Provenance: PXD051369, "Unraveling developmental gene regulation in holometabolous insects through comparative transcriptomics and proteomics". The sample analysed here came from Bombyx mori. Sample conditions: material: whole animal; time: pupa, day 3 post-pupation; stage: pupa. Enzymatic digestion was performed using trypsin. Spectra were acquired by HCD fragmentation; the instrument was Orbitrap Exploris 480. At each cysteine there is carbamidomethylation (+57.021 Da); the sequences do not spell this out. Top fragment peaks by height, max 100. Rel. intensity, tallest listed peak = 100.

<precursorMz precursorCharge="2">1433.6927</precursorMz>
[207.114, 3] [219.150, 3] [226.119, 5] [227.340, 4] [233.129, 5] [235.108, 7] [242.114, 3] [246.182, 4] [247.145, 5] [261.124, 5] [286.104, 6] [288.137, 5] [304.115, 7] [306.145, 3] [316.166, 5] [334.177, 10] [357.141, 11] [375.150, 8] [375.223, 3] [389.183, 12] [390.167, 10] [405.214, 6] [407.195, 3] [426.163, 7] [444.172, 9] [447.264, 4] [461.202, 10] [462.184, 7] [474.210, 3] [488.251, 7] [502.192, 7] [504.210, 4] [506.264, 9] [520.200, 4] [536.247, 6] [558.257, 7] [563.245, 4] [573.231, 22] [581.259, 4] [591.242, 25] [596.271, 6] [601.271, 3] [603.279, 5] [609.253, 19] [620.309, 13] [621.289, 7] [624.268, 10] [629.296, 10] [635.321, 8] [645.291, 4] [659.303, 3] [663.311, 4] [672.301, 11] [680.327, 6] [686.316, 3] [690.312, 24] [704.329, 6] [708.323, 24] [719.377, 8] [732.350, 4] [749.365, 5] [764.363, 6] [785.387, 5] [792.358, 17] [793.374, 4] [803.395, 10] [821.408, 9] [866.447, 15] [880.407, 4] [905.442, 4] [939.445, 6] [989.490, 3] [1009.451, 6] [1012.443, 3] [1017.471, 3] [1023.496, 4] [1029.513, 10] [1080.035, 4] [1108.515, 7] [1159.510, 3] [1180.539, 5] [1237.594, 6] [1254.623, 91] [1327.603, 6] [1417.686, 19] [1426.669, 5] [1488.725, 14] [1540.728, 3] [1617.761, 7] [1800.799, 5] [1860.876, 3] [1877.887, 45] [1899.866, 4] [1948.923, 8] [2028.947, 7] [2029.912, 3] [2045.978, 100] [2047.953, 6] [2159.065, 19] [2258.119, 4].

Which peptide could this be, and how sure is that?
1. SDTASFVLPAPYEAYPQYFVNMEVK - 99%

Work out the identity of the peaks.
{"internal-SF-CO": 207.11, "internal-FV-CO": 219.15, "internal-PQ": 226.12, "internal-PY-CO": 233.13, "internal-SF": 235.11, "y2": 246.18, "internal-FV": 247.15, "internal-PY": 261.12, "b3-H2O": 286.10, "internal-ASF-H2O": 288.14, "b3": 304.12, "internal-ASF": 306.15, "internal-SFV-H2O": 316.17, "internal-SFV": 334.18, "b4-H2O": 357.14, "b4": 375.15, "y3": 375.22, "internal-YPQ": 389.18, "internal-PYE": 390.17, "internal-ASFV": 405.21, "internal-TASF": 407.20, "b5-H2O": 444.17, "internal-SFVL": 447.26, "internal-APYE": 461.20, "b5": 462.18, "y4-H2O": 488.25, "y4": 506.26, "internal-PAPYE": 558.26, "a6": 581.26, "b6-H2O": 591.24, "y5-NH3": 603.28, "b6": 609.25, "y5": 620.31, "internal-PYEAY": 624.27, "internal-PAPYEA": 629.30, "internal-PQYFV": 635.32, "a7": 680.33, "b7-H2O": 690.31, "b7": 708.32, "y6": 719.38, "internal-PQYFVN": 749.37, "b8-H2O": 803.40, "b8": 821.41, "y7": 866.45, "y15^2": 939.45, "b10": 989.49, "y17^2": 1023.50, "y8": 1029.51, "y18^2": 1080.04, "y10-NH3": 1237.59, "y10": 1254.62, "y11": 1417.69, "y12": 1488.73, "y13": 1617.76, "y15": 1877.89, "y16": 1948.92, "y17-NH3": 2028.95, "y17": 2045.98, "y18": 2159.07, "y19": 2258.12}

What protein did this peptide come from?
Arylphorin (100862800, G9I6Y1), residues 149 to 173 (not unique: other genes encoding it, 1).

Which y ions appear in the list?
y2, y3, y4, y5, y6, y7, y8, y10, y11, y12, y13, y15, y16, y17, y18 and y19.

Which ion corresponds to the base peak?
The ion y17 accounts for m/z 2045.978: the last 17 residues (PAPYEAYPQYFVNMEVK), charge 1+.